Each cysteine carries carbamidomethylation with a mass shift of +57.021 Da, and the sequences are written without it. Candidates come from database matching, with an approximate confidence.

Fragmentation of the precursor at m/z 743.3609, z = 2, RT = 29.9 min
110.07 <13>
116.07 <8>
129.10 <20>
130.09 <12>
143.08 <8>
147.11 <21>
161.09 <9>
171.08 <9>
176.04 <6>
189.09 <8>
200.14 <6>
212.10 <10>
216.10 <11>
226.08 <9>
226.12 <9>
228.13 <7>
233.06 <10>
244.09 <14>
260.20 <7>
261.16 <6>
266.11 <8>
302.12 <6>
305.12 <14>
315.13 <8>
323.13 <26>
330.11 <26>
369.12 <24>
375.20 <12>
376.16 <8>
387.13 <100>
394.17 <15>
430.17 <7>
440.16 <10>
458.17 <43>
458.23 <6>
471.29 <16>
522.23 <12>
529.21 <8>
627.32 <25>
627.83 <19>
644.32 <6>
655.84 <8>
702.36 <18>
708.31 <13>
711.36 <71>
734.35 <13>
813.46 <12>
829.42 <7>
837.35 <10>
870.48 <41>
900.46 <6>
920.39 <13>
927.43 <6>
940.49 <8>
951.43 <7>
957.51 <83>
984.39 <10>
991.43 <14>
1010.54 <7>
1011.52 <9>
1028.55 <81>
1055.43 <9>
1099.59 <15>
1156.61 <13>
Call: [+27.9949]-M[+15.9949]GPGAASGGERPNLK (prob. 90%)
Modifications: formylation on the N-terminus and oxidation on M1 | Molecular formula: C60H100N20O22S | Calculated monoisotopic mass: 1484.7042 Da | Error: +2.1 ppm | Matched intensity: 75% | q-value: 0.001 | Observed mass: 1484.707 Da | Order not shown by the fragments: G9-R11, P12-N13
Ion assignments:
147.11	y1
260.20	y2
471.29	y4
813.46	y7
870.48	y8
957.51	y9
1028.55	y10
1099.59	y11
1156.61	y12
655.84	y14^2
176.04	b1
233.06	b2
330.11	b3
387.13	b4
458.17	b5
529.21	b6
129.10	y1-H2O
130.09	y1-NH3
940.49	y9-NH3
1010.54	y10-H2O
1011.52	y10-NH3
266.11	b3-CH4SO
323.13	b4-CH4SO
369.12	b4-H2O
394.17	b5-CH4SO
440.16	b5-H2O
951.43	b11-CH4SO
302.12	a3
430.17	a5
711.36	parent-CH4SO^2
734.35	parent-H2O^2
143.08	int. AA
200.14	int. NL-CO
212.10	int. PN
216.10	int. ASG
226.08	int. GGE-H2O
226.12	int. PGA
228.13	int. NL
244.09	int. GGE

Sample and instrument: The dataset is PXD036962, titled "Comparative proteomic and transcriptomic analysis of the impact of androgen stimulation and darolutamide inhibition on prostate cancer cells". Species of origin: Homo sapiens. Androgen-sensitive VCaP prostate cancer cells were stimulated with the synthetic androgen R1881 and treated with the AR antagonist darolutamide, and profiled by label-free proteomics at two time points. The study compares protein responses with transcript responses to androgen stimulation and AR inhibition. Sample details: strain: VCaP; material: prostate cancer cell line. Protein digestion was performed with trypsin. Acquisition details: instrument Q Exactive Plus, fragmentation HCD.